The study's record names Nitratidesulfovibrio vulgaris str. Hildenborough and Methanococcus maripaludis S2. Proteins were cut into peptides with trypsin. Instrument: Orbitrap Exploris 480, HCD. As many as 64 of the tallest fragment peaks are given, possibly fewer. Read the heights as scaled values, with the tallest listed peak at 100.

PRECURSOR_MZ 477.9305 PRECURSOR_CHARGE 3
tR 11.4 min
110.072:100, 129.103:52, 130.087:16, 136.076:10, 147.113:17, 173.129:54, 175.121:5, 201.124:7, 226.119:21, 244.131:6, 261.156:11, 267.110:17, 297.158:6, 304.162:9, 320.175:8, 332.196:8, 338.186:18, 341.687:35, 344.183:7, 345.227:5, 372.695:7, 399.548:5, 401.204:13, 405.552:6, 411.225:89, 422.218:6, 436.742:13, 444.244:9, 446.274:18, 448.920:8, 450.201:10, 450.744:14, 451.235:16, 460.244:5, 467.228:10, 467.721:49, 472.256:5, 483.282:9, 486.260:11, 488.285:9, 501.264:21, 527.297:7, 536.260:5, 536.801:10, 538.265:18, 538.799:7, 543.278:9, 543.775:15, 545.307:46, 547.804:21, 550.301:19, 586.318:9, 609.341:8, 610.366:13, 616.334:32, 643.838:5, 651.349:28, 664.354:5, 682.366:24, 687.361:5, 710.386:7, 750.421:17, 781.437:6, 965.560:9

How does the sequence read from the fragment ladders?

With a charge of 3+, the precursor at m/z 477.9305 amounts to 1430.770 Da as a neutral molecule.

y ladder, starting at 19.018 for water plus a proton, read from the C-terminus:
y1 147.113: +128.095 = K
y2 261.156: +114.043 = N
y3 332.196: +71.040 = A
y? 488.285: +156.089 = a gap (could be R, or G + V, in either order)
y? 545.307: +57.022 = G
y? 682.366: +137.059 = H
y? 781.437: +99.071 = V
y? 965.560: +184.123 = a gap (could be A + L/I, in either order)
Between the last y ion and the whole peptide (MH+): 466.22 = an open gap

From a start of one proton (1.007), the b ions read from the N-terminal end:
b2 201.124: +200.117 = a gap (could be L/I + S, or T + V, in either order)
b3 338.186: +137.062 = H
b4 467.228: +129.042 = E
b5 538.265: +71.037 = A
b6 651.349: +113.084 = L/I
b7 750.421: +99.072 = V

Combined: {200.117}HEALVHG{156.089}ANK. These steps give only the mass of each gap. Leu and Ile weigh the same, so both are written L.

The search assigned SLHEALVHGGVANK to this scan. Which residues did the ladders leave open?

200.117 = SL (calculated 200.116)
156.089 = GV (calculated 156.090)
The whole peptide comes to 1430.763 Da, against 1430.770 measured.

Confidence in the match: firm
Identified fragments:
110.072 imm(H)
129.103 y1-H2O
130.087 y1-NH3
147.113 y1
173.129 a2
201.124 b2
244.131 y2-NH3
261.156 y2
267.110 int(HE)
320.175 b3-H2O
332.196 y3
338.186 b3
341.687 y7++
411.225 y12+++
444.244 b8++
448.920 y13+++
451.235 int(LHEA)
467.228 b4
472.256 precursor-NH3+++
483.282 y10++
488.285 y5
501.264 b10++
538.265 b5
538.799 y11-H2O++
545.307 y6
547.804 y11++
586.318 b12++
616.334 y12++
651.349 b6
682.366 y7
750.421 b7
781.437 y8
965.560 y10
Probably co-isolated: EDTYTVAR, 2+, precursor 477.73. Ions: y1 175.121, y3 345.227, y4 446.274, y5 609.341, y6 710.386